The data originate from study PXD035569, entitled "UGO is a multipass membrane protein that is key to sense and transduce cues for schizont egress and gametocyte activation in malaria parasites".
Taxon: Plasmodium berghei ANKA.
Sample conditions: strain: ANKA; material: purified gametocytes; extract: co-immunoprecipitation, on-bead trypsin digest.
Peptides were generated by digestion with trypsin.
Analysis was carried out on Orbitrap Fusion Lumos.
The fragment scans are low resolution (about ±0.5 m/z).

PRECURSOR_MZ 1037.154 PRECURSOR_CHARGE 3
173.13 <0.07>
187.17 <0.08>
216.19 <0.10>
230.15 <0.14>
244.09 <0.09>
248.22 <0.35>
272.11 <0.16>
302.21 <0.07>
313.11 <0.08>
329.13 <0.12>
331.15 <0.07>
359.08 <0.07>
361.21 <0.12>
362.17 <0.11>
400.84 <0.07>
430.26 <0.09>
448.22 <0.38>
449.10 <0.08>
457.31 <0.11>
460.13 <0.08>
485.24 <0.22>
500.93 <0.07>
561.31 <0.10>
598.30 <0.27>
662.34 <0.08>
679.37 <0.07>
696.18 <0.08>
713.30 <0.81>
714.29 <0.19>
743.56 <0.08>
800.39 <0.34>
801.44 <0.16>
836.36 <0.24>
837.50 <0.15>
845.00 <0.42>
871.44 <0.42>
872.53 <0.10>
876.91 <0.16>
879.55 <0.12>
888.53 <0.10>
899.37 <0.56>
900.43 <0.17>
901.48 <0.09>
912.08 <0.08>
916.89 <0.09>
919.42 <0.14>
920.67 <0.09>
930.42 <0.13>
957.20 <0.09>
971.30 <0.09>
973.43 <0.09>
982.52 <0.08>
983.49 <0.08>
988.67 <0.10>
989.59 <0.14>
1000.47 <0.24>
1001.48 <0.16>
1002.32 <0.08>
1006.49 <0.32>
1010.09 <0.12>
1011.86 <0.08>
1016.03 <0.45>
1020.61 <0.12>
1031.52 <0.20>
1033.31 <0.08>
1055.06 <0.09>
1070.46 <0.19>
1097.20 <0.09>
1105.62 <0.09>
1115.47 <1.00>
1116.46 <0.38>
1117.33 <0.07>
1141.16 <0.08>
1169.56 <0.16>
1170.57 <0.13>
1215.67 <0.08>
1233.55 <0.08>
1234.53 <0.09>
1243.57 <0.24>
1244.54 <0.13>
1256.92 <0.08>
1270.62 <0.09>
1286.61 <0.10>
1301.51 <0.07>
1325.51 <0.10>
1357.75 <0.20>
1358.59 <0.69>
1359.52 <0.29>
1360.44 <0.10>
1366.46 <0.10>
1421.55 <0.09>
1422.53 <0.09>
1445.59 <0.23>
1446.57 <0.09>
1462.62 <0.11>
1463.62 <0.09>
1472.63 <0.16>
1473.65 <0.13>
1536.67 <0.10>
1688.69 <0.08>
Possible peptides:
- RD[Carbamidomethyl]GVLDSVTDQDSKDSTYSM[Oxidation]SSTLSLTK (40%)
- [Carbamidomethyl]-RDGVLDSVTDQDSKDSTYSM[Oxidation]SSTLSLTK (15%)
Too few site-determining ions to place the modification firmly.
Neutral mass: 3108.440 Da
Peak annotations (first sequence): {"y_2-H2O": 230.15, "y_2": 248.22, "b_2": 329.13, "y_3": 361.21, "b_7^2+": 400.84, "y_4-H2O": 430.26, "y_4": 448.22, "y_4 isotope": 449.10, "b_4": 485.24, "b_9^2+": 500.93, "y_5": 561.31, "b_5": 598.30, "y_6": 662.34, "b_6": 713.30, "b_6 isotope": 714.29, "b_7": 800.39, "b_7 isotope": 801.44, "y_8": 836.36, "y_8 isotope": 837.50, "b_15^2+": 845.00, "a_8": 871.44, "y_16^2+": 876.91, "b_16-H2O^2+": 879.55, "b_16^2+": 888.53, "b_8": 899.37, "b_8 isotope": 900.43, "b_9-H2O": 982.52, "y_9": 983.49, "b_9": 1000.47, "b_9 isotope": 1001.48, "b_18^2+": 1020.61, "b_19-H2O^2+": 1055.06, "y_10": 1070.46, "b_10": 1115.47, "b_10 isotope": 1116.46, "y_11": 1233.55, "b_11": 1243.57, "b_11 isotope": 1244.54, "b_12": 1358.59, "b_12 isotope": 1359.52, "y_13": 1421.55, "y_13 isotope": 1422.53, "b_13": 1445.59, "b_13 isotope": 1446.57, "y_14": 1536.67, "b_15": 1688.69}